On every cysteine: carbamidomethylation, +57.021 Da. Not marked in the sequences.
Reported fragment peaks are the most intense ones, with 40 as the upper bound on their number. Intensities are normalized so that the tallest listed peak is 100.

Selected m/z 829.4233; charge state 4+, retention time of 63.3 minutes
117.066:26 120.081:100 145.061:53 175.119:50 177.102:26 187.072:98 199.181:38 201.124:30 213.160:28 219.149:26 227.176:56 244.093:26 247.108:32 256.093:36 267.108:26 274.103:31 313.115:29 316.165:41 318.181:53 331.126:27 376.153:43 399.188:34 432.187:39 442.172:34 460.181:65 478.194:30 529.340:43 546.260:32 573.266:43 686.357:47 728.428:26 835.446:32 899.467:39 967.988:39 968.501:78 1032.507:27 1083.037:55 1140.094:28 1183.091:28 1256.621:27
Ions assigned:
175.119 y1
529.340 y4
899.467 y15++
967.988 y16++
1032.507 y17++
1083.037 y18++
1183.091 y20++
1256.621 y21++
145.061 b2
274.103 b3
331.126 b4
478.194 b5
256.093 b3-H2O
313.115 b4-H2O
460.181 b5-H2O
573.266 b6-H2O
686.357 b7-H2O
117.066 a2
187.072 GE internal
199.181 LL-CO internal
201.124 SI internal
213.160 LV internal
227.176 LL internal
244.093 GEG internal
267.108 EH internal
318.181 GFL internal
120.081 imm(F)
Match: SGEGFLLVFSITEHESFTATAEFREQILR - good
Mods: none; Monoisotopic mass: 3313.6619 Da; Mass error: +0.7 ppm; Explained intensity: 71%; Cleavages seen: 12 of 28; Protein match: Ras-related protein Ral-B (RALB, P11234); Taxon: Homo sapiens; Stretches of unproven order: S1-G2, L6-V8, S10-I11, E15-E25, Q26-L28

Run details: This sample is of Homo sapiens origin. Proteins were cut into peptides with trypsin. How were the ions fragmented? By HCD.